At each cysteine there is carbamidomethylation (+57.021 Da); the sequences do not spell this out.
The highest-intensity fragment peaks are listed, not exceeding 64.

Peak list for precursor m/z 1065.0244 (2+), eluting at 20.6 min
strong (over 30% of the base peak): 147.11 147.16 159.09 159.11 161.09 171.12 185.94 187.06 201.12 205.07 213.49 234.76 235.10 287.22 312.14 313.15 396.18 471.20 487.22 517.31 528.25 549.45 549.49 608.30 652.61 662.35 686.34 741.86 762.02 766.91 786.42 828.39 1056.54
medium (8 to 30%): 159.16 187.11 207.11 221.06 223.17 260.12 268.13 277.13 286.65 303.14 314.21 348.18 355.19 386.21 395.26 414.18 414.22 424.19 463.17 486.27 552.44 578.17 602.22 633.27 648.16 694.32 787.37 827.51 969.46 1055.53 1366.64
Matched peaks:
a2 207.11
b2 235.10
b3 348.18
y3-H2O 386.21
y4 517.31
y9 2+ 528.25
b6 662.35
y9 1055.53
prec-NH3 2+ 1056.54
y12 1366.64
Potential peptides:
  AYLISNTPVDGGFNYIQTR (confidence 90%)
Modifications: none
Chemical formula: C96H145N25O30
Error: -11.6 ppm
Intensity explained: 14%
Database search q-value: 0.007
Measured neutral mass: 2128.034 Da

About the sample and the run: The peptides come from proteins digested with trypsin.